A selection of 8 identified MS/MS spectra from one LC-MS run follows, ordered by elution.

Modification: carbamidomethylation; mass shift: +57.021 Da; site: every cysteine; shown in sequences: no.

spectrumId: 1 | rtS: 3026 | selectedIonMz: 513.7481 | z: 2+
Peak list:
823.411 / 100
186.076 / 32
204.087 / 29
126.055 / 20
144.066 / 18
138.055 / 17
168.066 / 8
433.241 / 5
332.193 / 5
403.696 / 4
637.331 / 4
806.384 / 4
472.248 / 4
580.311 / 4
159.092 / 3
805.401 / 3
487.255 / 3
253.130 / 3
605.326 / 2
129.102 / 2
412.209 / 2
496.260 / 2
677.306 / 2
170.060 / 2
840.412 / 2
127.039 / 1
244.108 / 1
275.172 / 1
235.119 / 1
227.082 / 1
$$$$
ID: WGFT[+203.0794]GQK [fairly high, 90%]
Molecular formula: C47H67N11O15; Theoretical neutral mass: 1025.4818 Da; Bonds covered: 6 of 6; From protein: UDP-glucose:glycoprotein glucosyltransferase 1 (UGGT1, Q9NYU2); Protein positions: 1238-1244
Matched peaks: y2 275.172 | y3 332.193 | y4 433.241 | y5 580.311 | y6 637.331 | b2 244.108 | b6 677.306 | y1-H2O 129.102 | ox HexNAc fragment 138.055 | ox HexNAc fragment 144.066 | ox HexNAc-2H2O 168.066 | ox HexNAc-H2O 186.076 | ox HexNAc 204.087 | Y0++ 412.209 | Y0 823.411 | imm. W 159.092

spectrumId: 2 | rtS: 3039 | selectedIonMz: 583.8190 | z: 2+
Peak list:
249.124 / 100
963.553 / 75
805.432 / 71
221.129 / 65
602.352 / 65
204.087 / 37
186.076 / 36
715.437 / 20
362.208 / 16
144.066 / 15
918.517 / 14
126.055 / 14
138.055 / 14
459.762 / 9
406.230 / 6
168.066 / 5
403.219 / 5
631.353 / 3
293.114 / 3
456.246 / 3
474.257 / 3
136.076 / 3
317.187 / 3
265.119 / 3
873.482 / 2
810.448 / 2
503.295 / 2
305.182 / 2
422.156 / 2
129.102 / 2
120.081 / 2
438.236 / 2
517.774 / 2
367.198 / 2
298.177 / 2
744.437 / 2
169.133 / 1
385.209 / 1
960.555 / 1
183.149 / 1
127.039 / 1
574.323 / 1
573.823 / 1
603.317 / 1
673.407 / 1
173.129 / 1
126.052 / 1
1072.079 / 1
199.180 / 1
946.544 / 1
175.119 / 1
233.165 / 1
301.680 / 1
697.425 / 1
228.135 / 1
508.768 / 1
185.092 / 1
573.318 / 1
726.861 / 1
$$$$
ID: TFIPVTSAK with O-linked sugar of composition HexNAc1 (+203.079 Da) (unlocalised) [fairly high, 90%]
Matched peaks: y3 305.182 | y4 406.230 | y6 602.352 | y6++ 301.680 | y7 715.437 | b2 249.124 | b3 362.208 | y1-H2O 129.102 | y7-H2O 697.425 | a2 221.129 | ox HexNAc fragment 138.055 | ox HexNAc fragment 144.066 | ox HexNAc-2H2O 168.066 | ox HexNAc-H2O 186.076 | ox HexNAc 204.087 | Y0 963.553 | PVT internal 298.177 | PVTS internal 385.209 | PVTSA internal 456.246 | imm. F 120.081

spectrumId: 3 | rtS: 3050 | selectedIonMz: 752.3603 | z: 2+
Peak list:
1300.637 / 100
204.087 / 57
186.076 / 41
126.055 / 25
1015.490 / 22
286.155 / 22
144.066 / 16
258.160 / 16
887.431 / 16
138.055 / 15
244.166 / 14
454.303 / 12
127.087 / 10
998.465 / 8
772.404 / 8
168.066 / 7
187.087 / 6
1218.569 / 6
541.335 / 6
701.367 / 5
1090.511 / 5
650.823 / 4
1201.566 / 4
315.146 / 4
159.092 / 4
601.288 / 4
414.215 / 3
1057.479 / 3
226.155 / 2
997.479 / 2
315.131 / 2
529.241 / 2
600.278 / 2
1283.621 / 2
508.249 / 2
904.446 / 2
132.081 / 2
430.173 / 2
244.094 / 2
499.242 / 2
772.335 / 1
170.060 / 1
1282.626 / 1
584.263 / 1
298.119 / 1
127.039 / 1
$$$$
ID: VWQDACS[+203.0794]PLPK [fairly high, 90%]
Molecular formula: C66H102N16O22S; Theoretical neutral mass: 1502.7075 Da; Bonds covered: 8 of 10; From protein: Laminin subunit alpha-3 (LAMA3, Q16787); Protein positions: 2969-2979
Matched peaks: y2 244.166 | y4 454.303 | y5 541.335 | y6 701.367 | y7 772.404 | y8 887.431 | y9 1015.490 | y9++ 508.249 | y10 1201.566 | y10++ 601.288 | b2 286.155 | b3 414.215 | b4 529.241 | b5 600.278 | b9 1057.479 | y2-H2O 226.155 | y9-H2O 997.479 | y9-NH3 998.465 | y9-H2O++ 499.242 | a2 258.160 | ox HexNAc fragment 138.055 | ox HexNAc fragment 144.066 | ox HexNAc-2H2O 168.066 | ox HexNAc-H2O 186.076 | ox HexNAc 204.087 | Y0++ 650.823 | Y0 1300.637 | QD internal 244.094 | QDA internal 315.131 | WQ internal 315.146 | WQD internal 430.173 | imm. W 159.092

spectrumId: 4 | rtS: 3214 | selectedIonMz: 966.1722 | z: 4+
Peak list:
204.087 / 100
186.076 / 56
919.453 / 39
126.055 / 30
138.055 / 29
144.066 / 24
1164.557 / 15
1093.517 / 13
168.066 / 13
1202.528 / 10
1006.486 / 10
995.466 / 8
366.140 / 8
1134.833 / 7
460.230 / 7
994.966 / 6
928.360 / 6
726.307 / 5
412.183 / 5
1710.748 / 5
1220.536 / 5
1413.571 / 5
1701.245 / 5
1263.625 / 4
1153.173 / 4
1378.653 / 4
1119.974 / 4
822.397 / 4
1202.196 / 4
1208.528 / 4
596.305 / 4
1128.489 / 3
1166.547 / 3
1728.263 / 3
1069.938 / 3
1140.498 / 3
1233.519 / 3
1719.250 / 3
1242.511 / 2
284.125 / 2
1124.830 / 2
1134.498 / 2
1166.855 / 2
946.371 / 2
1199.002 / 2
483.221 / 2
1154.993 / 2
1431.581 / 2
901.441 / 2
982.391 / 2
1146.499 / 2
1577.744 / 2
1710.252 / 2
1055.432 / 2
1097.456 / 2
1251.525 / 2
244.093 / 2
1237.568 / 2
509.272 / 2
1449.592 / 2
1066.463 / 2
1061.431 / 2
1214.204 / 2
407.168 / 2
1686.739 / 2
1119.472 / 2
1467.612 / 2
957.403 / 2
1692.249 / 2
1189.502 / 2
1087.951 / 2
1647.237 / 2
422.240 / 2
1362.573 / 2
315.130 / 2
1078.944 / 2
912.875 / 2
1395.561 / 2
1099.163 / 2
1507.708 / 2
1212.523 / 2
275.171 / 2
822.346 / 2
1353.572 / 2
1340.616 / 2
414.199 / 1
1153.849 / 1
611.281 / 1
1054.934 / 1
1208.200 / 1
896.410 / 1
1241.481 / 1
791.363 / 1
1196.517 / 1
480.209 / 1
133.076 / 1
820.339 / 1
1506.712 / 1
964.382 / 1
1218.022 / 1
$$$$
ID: EFHHGPDPTDTAPGEQAQDVASSPPESSFQK + O-linked sugar of composition HexNAc2Hex1 (+568.212 Da) (site open) [fairly high, 90%]
Matched peaks: y2 275.171 | y3 422.240 | y4 509.272 | y5 596.305 | y7 822.397 | y8 919.453 | y8++ 460.230 | y9 1006.486 | y10 1093.517 | y11 1164.557 | y12 1263.625 | y13 1378.653 | y14 1506.712 | y15 1577.744 | y19++ 994.966 | y24++ 1237.568 | b7 820.339 | y8-H2O 901.441 | ox HexNAc fragment 138.055 | ox HexNAc fragment 144.066 | ox HexNAc-2H2O 168.066 | ox HexNAc-H2O 186.076 | ox HexNAc 204.087 | ox HexHexNAc 366.140 | Y0++ 1647.237 | QD internal 244.093 | PGE internal 284.125 | GEQ internal 315.130 | HGPD internal 407.168 | PGEQ internal 412.183 | AQDV internal 414.199 | PGEQA internal 483.221 | PGEQAQ internal 611.281 | y19++ isotope 995.466 | y14 isotope 1507.708

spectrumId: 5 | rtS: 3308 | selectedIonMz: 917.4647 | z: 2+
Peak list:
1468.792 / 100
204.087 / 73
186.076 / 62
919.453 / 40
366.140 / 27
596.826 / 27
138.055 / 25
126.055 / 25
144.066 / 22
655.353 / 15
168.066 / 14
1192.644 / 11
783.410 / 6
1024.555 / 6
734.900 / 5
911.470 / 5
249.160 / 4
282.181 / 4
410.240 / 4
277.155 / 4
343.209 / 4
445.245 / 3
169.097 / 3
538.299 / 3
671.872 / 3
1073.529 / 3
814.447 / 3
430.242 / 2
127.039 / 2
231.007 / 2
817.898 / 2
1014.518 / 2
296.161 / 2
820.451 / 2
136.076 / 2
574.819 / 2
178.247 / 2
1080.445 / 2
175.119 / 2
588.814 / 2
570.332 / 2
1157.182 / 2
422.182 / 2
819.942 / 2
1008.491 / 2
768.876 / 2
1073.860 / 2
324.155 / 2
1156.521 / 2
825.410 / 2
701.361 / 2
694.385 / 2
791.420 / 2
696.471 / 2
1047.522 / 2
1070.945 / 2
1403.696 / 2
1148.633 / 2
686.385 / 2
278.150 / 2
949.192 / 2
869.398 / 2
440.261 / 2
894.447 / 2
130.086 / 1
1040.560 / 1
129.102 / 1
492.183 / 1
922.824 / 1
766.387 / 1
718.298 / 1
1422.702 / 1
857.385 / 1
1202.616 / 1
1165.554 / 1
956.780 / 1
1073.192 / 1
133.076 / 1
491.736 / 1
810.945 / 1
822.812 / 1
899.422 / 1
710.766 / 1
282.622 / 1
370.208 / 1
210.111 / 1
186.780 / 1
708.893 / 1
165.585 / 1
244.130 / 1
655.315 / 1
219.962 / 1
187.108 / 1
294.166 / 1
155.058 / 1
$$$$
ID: YLPALQQPQS[+365.1322]PAR [fairly high, 90%]
Molecular formula: C80H128N20O29; Theoretical neutral mass: 1832.9156 Da; Bonds covered: 8 of 12; From protein: Xylosyl- and glucuronyltransferase LARGE2 (LARGE2, Q8N3Y3); Protein positions: 708-720
Matched peaks: y1 175.119 | y3 343.209 | y4 430.242 | y6 655.353 | y7 783.410 | y8 911.470 | y9 1024.555 | y11 1192.644 | y11++ 596.826 | b2 277.155 | b4 445.245 | b6 686.385 | b7 814.447 | y7-NH3 766.387 | y8-NH3 894.447 | a2 249.160 | ox HexNAc fragment 138.055 | ox HexNAc fragment 144.066 | ox HexNAc-2H2O 168.066 | ox HexNAc-H2O 186.076 | ox HexNAc 204.087 | ox HexHexNAc 366.140 | Y0++ 734.900 | Y0 1468.792 | PA internal 169.097 | LPA internal 282.181 | LQQ internal 370.208 | PALQ internal 410.240 | PALQQ internal 538.299 | imm. Y 136.076

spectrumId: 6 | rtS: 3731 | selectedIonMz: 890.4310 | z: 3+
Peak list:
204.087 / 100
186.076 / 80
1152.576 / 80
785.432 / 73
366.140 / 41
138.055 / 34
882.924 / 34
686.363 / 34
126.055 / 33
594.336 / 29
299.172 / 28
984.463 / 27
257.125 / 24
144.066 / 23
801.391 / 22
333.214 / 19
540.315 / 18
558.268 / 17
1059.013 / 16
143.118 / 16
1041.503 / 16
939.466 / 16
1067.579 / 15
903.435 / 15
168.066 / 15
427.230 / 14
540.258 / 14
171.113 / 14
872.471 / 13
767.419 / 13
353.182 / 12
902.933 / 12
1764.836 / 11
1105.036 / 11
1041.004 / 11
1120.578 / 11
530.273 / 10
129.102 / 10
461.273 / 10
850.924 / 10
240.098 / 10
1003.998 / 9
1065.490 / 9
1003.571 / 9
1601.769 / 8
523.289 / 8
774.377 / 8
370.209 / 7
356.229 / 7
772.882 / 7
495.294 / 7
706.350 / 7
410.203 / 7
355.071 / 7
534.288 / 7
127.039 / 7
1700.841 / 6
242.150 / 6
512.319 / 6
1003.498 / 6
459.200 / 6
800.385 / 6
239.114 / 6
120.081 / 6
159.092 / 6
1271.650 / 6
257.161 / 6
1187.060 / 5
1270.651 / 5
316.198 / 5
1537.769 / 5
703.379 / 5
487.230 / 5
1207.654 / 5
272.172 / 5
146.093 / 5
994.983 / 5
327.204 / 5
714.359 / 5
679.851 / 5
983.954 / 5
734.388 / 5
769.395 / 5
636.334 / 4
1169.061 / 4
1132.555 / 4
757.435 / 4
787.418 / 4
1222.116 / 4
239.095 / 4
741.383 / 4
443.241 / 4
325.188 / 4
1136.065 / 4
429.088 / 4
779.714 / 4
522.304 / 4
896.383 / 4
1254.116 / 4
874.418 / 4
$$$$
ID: GIQQLYGGESGFPTKM[+15.9949]PPQPR + O-linked sugar of composition HexNAc1Hex1 (+365.132 Da) (site open) [fairly high, 90%]
Matched peaks: y2 272.172 | y5 594.336 | y9++ 534.288 | y11 1271.650 | y11++ 636.334 | y12++ 679.851 | y14++ 772.882 | y15 1601.769 | y15++ 801.391 | y16 1764.836 | y16++ 882.924 | y17++ 939.466 | y18++ 1003.498 | b2 171.113 | b3 299.172 | b4 427.230 | b5 540.315 | b6 703.379 | y9-CH4SO 1003.571 | y11-CH4SO 1207.654 | y15-CH4SO 1537.769 | y15-CH4SO++ 769.395 | y16-CH4SO 1700.841 | y16-CH4SO++ 850.924 | y16-NH3++ 874.418 | y18-NH3++ 994.983 | y19-NH3++ 1059.013 | b4-NH3 410.203 | b5-H2O 522.304 | b5-NH3 523.289 | a2 143.118 | a5 512.319 | ox HexNAc fragment 138.055 | ox HexNAc fragment 144.066 | ox HexNAc-2H2O 168.066 | ox HexNAc-H2O 186.076 | ox HexNAc 204.087 | ox HexHexNAc 366.140 | Y0++ 1152.576 | Y1++ 1254.116 | IQ internal 242.150 | QQ internal 257.125 | PTK internal 327.204 | IQQ internal 370.209 | imm. F 120.081 | y18++ isotope 1003.998

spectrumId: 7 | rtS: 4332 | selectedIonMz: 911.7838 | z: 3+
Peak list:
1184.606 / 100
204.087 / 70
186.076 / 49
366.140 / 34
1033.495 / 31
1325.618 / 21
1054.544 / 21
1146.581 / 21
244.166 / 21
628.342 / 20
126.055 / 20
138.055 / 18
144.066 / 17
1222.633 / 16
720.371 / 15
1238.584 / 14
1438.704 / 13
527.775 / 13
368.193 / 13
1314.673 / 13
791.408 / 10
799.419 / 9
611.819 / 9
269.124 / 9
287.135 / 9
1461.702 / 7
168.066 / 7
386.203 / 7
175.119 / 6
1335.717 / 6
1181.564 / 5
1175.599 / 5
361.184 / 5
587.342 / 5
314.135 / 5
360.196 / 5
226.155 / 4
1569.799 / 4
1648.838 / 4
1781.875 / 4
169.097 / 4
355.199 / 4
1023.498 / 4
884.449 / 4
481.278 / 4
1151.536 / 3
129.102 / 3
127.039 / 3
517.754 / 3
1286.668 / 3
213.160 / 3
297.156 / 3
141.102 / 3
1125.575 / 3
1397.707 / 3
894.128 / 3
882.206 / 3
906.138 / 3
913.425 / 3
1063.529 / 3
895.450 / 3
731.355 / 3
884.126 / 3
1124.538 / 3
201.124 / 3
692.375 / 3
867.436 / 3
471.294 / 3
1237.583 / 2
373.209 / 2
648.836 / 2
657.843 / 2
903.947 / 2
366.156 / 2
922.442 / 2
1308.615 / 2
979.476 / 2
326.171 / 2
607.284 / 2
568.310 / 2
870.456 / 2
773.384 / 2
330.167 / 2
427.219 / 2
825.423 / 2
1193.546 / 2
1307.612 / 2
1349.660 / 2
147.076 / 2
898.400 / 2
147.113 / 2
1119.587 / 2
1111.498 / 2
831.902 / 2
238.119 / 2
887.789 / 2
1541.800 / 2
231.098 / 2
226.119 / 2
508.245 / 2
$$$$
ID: YRSEALPTDLPAPSAPDLTEPK and O-linked sugar of composition HexNAc1Hex1 (+365.132 Da), position not fixed by the fragments [fairly high, 90%]
Matched peaks: y1 147.113 | y2 244.166 | y3 373.209 | y5 587.342 | y7 799.419 | y8 870.456 | y10 1054.544 | y10++ 527.775 | y11 1125.575 | y12 1222.633 | y12++ 611.819 | y13 1335.717 | y16 1648.838 | b5 607.284 | b6 720.371 | b9 1033.495 | b10 1146.581 | b12 1314.673 | b12++ 657.843 | b15 1569.799 | b17 1781.875 | y1-H2O 129.102 | y2-H2O 226.155 | y3-H2O 355.199 | y8-NH3++ 427.219 | b9-H2O++ 508.245 | b12-H2O++ 648.836 | a6 692.375 | a12 1286.668 | a15 1541.800 | ox HexNAc fragment 138.055 | ox HexNAc fragment 144.066 | ox HexNAc-2H2O 168.066 | ox HexNAc-H2O 186.076 | ox HexNAc 204.087 | ox HexHexNAc 366.140 | Y0++ 1184.606 | PA-CO internal 141.102 | PA internal 169.097 | TE internal 231.098 | PTD internal 314.135 | DLP internal 326.171 | TDL internal 330.167

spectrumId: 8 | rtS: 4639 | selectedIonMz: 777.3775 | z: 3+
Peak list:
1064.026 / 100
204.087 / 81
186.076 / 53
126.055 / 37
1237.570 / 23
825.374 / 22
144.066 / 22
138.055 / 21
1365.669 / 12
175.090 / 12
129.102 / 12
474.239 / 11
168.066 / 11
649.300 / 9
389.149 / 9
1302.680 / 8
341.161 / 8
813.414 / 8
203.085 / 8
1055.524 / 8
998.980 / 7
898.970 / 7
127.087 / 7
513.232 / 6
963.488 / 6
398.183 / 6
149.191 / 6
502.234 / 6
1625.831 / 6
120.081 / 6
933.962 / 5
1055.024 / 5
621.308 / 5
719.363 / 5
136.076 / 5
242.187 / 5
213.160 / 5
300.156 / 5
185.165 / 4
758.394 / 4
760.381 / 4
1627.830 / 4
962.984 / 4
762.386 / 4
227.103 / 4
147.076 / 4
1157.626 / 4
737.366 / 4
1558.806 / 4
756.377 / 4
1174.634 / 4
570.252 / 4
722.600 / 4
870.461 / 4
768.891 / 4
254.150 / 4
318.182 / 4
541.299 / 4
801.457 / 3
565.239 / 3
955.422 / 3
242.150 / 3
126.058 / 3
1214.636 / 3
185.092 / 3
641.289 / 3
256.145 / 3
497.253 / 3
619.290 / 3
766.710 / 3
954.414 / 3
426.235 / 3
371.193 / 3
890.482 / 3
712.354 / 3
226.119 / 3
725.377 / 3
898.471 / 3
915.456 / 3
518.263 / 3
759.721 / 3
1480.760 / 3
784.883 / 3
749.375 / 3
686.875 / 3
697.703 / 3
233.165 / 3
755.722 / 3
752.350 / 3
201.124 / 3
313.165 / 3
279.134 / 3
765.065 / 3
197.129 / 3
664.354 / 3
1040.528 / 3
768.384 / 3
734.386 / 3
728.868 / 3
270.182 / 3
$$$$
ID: AMEGIFIKPSVEPSAGHDEL, carrying O-linked sugar of composition HexNAc1 (+203.079 Da) at an undetermined site [fairly high, 90%]
Matched peaks: y4 513.232 | y5 570.252 | y6 641.289 | y8 825.374 | y9 954.414 | y12 1237.570 | y12++ 619.290 | y13 1365.669 | y15 1625.831 | y15++ 813.414 | y17++ 898.471 | y18++ 962.984 | b2 203.085 | b4 389.149 | b5 502.234 | b6 649.300 | b7 762.386 | b8 890.482 | b12 1302.680 | b18++ 933.962 | a2 175.090 | a5 474.239 | a6 621.308 | ox HexNAc fragment 138.055 | ox HexNAc fragment 144.066 | ox HexNAc-2H2O 168.066 | ox HexNAc-H2O 186.076 | ox HexNAc 204.087 | Y0++ 1064.026 | PS internal 185.092 | EP internal 227.103 | IK internal 242.187 | EGI internal 300.156 | GIF internal 318.182 | PSAGHD internal 565.239 | imm. F 120.081 | y9 isotope 955.422 | y18++ isotope 963.488

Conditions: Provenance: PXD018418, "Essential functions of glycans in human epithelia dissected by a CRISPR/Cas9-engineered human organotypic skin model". This sample is of Homo sapiens origin. Conditions of this sample: run type: fraction series; strain: N/TERT-1 keratinocytes; material: cells; medium: Keratinocyte Serum-free Medium; extract: Jacalin LWAC O-GalNAc glycopeptide enrichment after neuraminidase; fraction: high pH fraction 3. Peptides were produced with trypsin as the protease. MS/MS acquired on Orbitrap Fusion Lumos.